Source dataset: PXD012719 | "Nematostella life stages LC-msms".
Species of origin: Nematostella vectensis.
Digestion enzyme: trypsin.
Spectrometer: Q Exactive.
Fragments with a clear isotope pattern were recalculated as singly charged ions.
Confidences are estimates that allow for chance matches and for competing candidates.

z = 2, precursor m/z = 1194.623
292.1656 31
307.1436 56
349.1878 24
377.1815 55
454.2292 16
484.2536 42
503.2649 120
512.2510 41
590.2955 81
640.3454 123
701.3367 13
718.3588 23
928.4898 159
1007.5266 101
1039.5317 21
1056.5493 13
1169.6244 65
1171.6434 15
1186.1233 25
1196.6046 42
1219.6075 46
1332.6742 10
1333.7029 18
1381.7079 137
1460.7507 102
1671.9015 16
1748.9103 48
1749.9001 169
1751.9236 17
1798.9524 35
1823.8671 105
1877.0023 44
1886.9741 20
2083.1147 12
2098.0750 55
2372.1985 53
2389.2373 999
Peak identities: 307.1436 is y2+, 503.2649 is y4+, 590.2955 is y5+, 718.3588 is y6+, 928.4898 is y8+, 1056.5493 is y9+, 1169.6244 is y10+, 1381.7079 is y12+, 1748.9103 is y17+, 1877.0023 is y18+, 292.1656 is b2+, 349.1878 is b3+, 512.2510 is b4+, 640.3454 is b5+, 1007.5266 is b10+, 1219.6075 is b12+, 1460.7507 is b14+, 1798.9524 is b17+, 701.3367 is y6-NH3+, 1039.5317 is y9-NH3+, 484.2536 is a4+, 1186.1233 is p-NH3++, 454.2292 is int. PDIQ
Rank 1: YKGYKPGGGVPDIQPIQSPVC[Carbamidomethyl]K
Est. probability: 99%
PTMs: carbamidomethylation on C21; Calculated mass: 2387.2308 Da; Matched intensity: 46%; Cleavages seen: 12 of 21; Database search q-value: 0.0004; Organism: Nematostella vectensis